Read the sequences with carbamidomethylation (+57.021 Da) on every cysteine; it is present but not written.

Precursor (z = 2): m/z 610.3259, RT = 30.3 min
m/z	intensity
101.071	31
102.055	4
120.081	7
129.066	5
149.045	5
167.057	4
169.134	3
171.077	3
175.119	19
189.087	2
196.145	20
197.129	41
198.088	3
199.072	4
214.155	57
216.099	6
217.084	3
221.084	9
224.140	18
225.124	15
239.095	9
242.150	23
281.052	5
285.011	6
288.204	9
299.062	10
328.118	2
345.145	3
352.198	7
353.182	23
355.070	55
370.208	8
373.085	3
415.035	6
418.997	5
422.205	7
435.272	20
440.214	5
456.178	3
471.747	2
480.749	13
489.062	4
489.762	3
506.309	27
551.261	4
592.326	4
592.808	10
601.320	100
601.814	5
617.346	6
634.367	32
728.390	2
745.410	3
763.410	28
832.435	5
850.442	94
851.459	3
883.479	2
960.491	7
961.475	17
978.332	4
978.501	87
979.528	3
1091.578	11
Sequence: QLQSEQAFLR
Chance of being right: 0.99
Calculated monoisotopic mass: 1218.6357 Da; Error: +1.3 ppm; Matched intensity: 74%; Backbone bonds with an ion: 9 of 9; Source protein: Thyroglobulin (TG, P01266); Organism: Homo sapiens
Ion assignments: 101.071 is a(1)+, 102.055 is imm(E), 120.081 is imm(F), 175.119 is y(1)+, 189.087 is int SE-CO, 198.088 is int QS-H2O, 199.072 is int SE-H2O, 214.155 is a(2)+, 216.099 is int QS, 217.084 is int SE, 224.140 is b(2)-H2O+, 225.124 is b(2)-NH3+, 242.150 is b(2)+, 288.204 is y(2)+, 352.198 is b(3)-H2O+, 353.182 is b(3)-NH3+, 370.208 is b(3)+, 435.272 is y(3)+, 440.214 is b(4)-NH3+, 480.749 is y(8)-H2O++, 506.309 is y(4)+, 601.320 is precursor-H2O++, 601.814 is precursor-NH3++, 617.346 is y(5)-NH3+, 634.367 is y(5)+, 763.410 is y(6)+, 832.435 is y(7)-H2O+, 850.442 is y(7)+, 960.491 is y(8)-H2O+, 961.475 is y(8)-NH3+, 978.501 is y(8)+, 1091.578 is y(9)+

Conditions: Sampled organism(s): Homo sapiens. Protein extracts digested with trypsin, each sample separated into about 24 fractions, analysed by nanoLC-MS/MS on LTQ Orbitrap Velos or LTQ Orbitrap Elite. Ion dissociation was performed by HCD.